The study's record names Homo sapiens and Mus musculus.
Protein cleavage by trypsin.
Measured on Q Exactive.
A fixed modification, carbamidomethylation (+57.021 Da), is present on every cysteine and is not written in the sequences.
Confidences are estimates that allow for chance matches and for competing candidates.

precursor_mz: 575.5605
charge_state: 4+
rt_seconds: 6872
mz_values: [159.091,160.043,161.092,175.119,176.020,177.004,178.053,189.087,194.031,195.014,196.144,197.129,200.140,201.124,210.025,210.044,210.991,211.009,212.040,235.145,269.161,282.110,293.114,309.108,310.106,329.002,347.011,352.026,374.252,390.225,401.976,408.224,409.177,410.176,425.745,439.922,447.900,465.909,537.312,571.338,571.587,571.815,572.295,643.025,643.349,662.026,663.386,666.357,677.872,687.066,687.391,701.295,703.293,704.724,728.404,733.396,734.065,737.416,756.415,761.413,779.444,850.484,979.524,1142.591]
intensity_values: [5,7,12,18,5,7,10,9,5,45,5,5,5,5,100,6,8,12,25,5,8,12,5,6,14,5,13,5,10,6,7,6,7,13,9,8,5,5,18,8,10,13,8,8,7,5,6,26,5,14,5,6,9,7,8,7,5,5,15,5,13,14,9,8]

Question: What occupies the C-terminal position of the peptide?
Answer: Arginine [R].

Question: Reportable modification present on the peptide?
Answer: None to report.

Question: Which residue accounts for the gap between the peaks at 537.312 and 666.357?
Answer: The match is glutamate (E): gap 129.045, residue mass 129.043.

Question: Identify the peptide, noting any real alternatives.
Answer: TSEEEKKLLVYEALEYAKR (very high, 99%)

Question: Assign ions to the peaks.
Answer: 666.357 (y5+); 537.312 (y4+); 175.119 (y1+); 850.484 (y7+); 779.444 (y6+); 161.092 (a2+); 374.252 (y3+); 189.087 (b2+); 979.524 (y8+); 425.745 (y7++); 269.161 (y4++); 1142.591 (y9+); 733.396 (y18+++); 390.225 (y6++); 677.872 (y11++)